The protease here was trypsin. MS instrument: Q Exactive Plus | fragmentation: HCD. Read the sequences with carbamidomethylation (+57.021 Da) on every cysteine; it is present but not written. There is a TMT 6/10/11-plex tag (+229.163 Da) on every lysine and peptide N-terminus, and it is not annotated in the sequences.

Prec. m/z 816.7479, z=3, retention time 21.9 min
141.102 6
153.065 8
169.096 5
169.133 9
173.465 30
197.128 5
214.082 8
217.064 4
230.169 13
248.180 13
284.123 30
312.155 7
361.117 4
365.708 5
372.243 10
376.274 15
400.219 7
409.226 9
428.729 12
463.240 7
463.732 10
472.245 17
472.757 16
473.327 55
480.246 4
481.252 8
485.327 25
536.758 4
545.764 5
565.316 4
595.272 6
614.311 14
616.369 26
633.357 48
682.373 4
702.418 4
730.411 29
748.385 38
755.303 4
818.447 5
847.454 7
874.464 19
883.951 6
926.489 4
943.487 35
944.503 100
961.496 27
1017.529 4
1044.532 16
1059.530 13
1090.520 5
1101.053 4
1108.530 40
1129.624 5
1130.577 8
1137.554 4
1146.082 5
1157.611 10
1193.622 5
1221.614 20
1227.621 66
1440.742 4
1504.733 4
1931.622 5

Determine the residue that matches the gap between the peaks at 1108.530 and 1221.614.
A gap of 113.084 fits leucine or isoleucine (L/I), residue mass 113.084.

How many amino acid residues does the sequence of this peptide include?
It contains 19 residues.

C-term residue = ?
Lysine (K).

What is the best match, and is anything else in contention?
AAIMNSGSM[Oxidation]IPADPVDCPK (confidence 99%)

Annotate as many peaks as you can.
141.102 = int. PA-CO, 169.096 = int. PA, 169.133 = int. PV-CO, 197.128 = int. PV, 230.169 = cleaved tag, 284.123 = int. PAD, 312.155 = int. DPV, 372.243 = b2, 376.274 = y1, 472.757 = y6++, 473.327 = y2, 480.246 = int. PADPV, 485.327 = b3, 595.272 = int. PADPVD, 614.311 = y9++, 616.369 = b4, 633.357 = y3, 702.418 = a5, 730.411 = b5, 748.385 = y4, 847.454 = y5, 874.464 = b7, 926.489 = y6-H2O, 943.487 = b8-H2O, 944.503 = y6, 961.496 = b8, 1044.532 = b9-CH4SO, 1059.530 = y7, 1090.520 = b9-H2O, 1108.530 = b9, 1130.577 = y8, 1157.611 = b10-CH4SO, 1193.622 = a10, 1221.614 = b10, 1227.621 = y9, 1504.733 = b13